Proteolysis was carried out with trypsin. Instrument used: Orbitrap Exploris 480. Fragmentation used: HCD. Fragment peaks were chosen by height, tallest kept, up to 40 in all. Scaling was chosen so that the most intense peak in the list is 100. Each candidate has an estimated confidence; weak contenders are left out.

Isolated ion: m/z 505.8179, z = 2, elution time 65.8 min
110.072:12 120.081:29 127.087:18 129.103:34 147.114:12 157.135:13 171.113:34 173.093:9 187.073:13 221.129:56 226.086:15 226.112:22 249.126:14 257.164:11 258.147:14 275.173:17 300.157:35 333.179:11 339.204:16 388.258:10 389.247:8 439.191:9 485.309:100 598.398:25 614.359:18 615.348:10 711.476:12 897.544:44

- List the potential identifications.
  {"LGELLPLQK": "almost certain"}

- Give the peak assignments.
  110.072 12 n/a
120.081 29 n/a
127.087 18 n/a
129.103 34 y1-H2O+
147.114 12 y1+
157.135 13 n/a
171.113 34 b2+
173.093 9 n/a
187.073 13 int(GE)
221.129 56 n/a
226.086 15 n/a
226.112 22 n/a
249.126 14 n/a
257.164 11 y2-H2O+
258.147 14 y2-NH3+
275.173 17 y2+
300.157 35 b3+
333.179 11 n/a
339.204 16 int(PLQ)
388.258 10 y3+
389.247 8 n/a
439.191 9 n/a
485.309 100 y4+
598.398 25 y5+
614.359 18 n/a
615.348 10 n/a
711.476 12 y6+
897.544 44 y8+